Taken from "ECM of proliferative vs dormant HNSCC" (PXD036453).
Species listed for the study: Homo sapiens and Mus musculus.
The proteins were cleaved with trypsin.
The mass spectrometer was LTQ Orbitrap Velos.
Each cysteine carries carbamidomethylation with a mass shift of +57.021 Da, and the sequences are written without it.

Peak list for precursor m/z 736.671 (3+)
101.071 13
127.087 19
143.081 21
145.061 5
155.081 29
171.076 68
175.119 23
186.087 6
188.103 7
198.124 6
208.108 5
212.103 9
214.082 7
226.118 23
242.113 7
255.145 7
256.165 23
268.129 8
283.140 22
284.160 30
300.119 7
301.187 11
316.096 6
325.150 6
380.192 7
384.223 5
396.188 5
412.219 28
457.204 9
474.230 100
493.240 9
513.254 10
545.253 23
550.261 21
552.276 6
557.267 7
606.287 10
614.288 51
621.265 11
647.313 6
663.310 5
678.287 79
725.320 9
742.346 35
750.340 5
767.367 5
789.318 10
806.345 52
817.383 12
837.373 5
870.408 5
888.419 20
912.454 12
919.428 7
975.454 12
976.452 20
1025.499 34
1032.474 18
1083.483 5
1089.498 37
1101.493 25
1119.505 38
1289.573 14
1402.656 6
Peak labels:
474.230: y4
678.287: y6
171.076: int(P[Oxidation]G)
806.345: y7
614.288: y6-CH4SO
1119.505: b14
1089.498: y10
742.346: b9-H2O
1025.499: y10-CH4SO
284.160: int(P[Oxidation]GL)
155.081: b2
412.219: int(P[Oxidation]GLQ)
1101.493: b14-H2O
545.253: y10(2+)
175.119: y1
226.118: b3
283.140: b4
143.081: int(P[Oxidation]G-CO)
550.261: b7
888.419: b11
976.452: y9
127.087: a2
1032.474: b13
1289.573: b16
101.071: imm. Q
817.383: b10
975.454: b12
912.454: y9-CH4SO
621.265: y5
513.254: y10-CH4SO(2+)
789.318: y7-NH3
457.204: y4-NH3
493.240: b6
268.129: int(GPP[Oxidation])
919.428: y8
255.145: a4
300.119: int(P[Oxidation]GE)
380.192: b5
557.267: y5-CH4SO
242.113: int(P[Oxidation]GA)
325.150: int(GPP[Oxidation]G)
186.087: int(QG)
1402.656: b17
647.313: b8
198.124: a3
208.108: b3-H2O
145.061: int(SG)
870.408: b11-H2O
Match: GPAGPP[Oxidation]GPP[Oxidation]GASGSP[Oxidation]GLQGM[Oxidation]P[Oxidation]GER, more likely than not